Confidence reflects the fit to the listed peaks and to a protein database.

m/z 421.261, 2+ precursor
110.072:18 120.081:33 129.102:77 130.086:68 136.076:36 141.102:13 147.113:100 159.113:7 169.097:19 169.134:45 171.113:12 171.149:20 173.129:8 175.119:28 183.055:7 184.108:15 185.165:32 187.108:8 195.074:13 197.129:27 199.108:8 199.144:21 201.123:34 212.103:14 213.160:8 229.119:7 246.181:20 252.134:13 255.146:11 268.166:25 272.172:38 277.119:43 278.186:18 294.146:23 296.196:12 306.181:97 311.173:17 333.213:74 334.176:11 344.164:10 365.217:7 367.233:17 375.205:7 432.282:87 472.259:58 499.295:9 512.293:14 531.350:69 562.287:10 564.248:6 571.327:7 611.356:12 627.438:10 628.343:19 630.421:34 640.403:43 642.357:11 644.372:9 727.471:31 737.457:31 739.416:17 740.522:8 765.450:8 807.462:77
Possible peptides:
1) NPVVVSVK [confident, 99%]
Modifications: none
Elemental formula: C38H68N10O11
Calculated monoisotopic mass: 840.5069 Da
Share of listed intensity explained: 39%
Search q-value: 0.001
Measured neutral mass: 840.507 Da
Residues the ladder does not order: none
Peaks accounted for:
110.072 18 ?
120.081 33 ?
129.102 77 y(1)-H2O
130.086 68 y(1)-NH3
136.076 36 ?
141.102 13 ?
147.113 100 y(1)
159.113 7 ?
169.097 19 ?
169.134 45 ?
171.113 12 ?
171.149 20 ?
173.129 8 ?
175.119 28 ?
183.055 7 ?
184.108 15 a(2)
185.165 32 ?
187.108 8 ?
195.074 13 b(2)-NH3
197.129 27 ?
199.108 8 ?
199.144 21 ?
201.123 34 ?
212.103 14 b(2)
213.160 8 ?
229.119 7 ?
246.181 20 y(2)
252.134 13 ?
255.146 11 ?
268.166 25 ?
272.172 38 ?
277.119 43 ?
278.186 18 ?
294.146 23 b(3)-NH3
296.196 12 internal PVV
306.181 97 ?
311.173 17 b(3)
333.213 74 y(3)
334.176 11 ?
344.164 10 ?
365.217 7 ?
367.233 17 ?
375.205 7 ?
432.282 87 y(4)
472.259 58 ?
499.295 9 ?
512.293 14 ?
531.350 69 y(5)
562.287 10 ?
564.248 6 ?
571.327 7 ?
611.356 12 ?
627.438 10 ?
628.343 19 ?
630.421 34 y(6)
640.403 43 ?
642.357 11 ?
644.372 9 ?
727.471 31 y(7)
737.457 31 ?
739.416 17 ?
740.522 8 ?
765.450 8 ?
807.462 77 ?

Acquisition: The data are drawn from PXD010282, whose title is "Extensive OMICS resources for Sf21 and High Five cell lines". Species in the dataset: Spodoptera frugiperda and Trichoplusia ni. Sample conditions: strain: Sf21; material: cells; extract: tryptic peptides, high pH reversed-phase prefractionated; method: MaxQuant Andromeda peak list, HCD FTMS. For digestion, trypsin was used. Where isotope peaks gave a fragment's charge, it was converted to its singly charged m/z.